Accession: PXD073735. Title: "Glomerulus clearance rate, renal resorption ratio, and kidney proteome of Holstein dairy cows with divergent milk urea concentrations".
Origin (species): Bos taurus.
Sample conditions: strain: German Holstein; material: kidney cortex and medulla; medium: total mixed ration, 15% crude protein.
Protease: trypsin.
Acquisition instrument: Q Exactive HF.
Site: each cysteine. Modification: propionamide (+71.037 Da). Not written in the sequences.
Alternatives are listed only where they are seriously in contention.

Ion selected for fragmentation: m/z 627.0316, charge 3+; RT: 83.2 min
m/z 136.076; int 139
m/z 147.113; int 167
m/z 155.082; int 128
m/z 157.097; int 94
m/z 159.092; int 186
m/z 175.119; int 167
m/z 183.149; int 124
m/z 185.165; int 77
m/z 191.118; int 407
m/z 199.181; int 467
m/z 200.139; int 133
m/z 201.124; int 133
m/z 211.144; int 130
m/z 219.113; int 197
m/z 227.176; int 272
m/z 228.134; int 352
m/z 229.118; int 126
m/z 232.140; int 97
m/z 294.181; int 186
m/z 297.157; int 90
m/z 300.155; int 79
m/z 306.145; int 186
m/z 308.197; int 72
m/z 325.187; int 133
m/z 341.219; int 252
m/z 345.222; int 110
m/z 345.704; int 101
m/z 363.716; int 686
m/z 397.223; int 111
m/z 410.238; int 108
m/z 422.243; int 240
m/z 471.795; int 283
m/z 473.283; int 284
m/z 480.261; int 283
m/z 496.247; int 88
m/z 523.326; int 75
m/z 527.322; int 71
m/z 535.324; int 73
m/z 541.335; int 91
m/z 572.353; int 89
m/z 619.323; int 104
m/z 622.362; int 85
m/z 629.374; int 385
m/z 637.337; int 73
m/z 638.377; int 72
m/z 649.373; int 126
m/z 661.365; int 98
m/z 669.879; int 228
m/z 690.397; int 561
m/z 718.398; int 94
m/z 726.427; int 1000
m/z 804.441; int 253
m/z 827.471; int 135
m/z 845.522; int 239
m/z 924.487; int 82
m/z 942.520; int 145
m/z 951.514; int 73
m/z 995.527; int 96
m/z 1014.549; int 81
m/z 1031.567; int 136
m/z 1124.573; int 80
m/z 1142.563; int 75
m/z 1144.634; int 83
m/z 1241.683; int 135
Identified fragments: 690.397 [y5]; 199.181 [a2]; 480.261 [y3]; 227.176 [b2]; 804.441 [y6]; 341.219 [b3]; 422.243 [int. PPLN]; 669.879 [y11^2]; 159.092 [Imm-W]; 294.181 [y2]; 147.113 [y1]; 1031.567 [y8]; 325.187 [int. PLN]; 397.223 [int. PLW]; 345.704 [y5^2]; 661.365 [y11-NH3^2]; 541.335 [b5]; 1014.549 [y8-NH3]; 523.326 [b5-H2O]; 535.324 [int. PPLNL]; 308.197 [int. PPL]
Shortlist:
#1 ILNLSPPLNLNPLWFK: 99%
Elemental formula: C92H143N21O21
Calculated monoisotopic mass: 1878.0767 Da
Explained intensity: 35%
Bonds covered: 9 of 15
Taxon: Bos taurus
Measured neutral mass: 1878.073 Da
Termini: one end was not made by the enzyme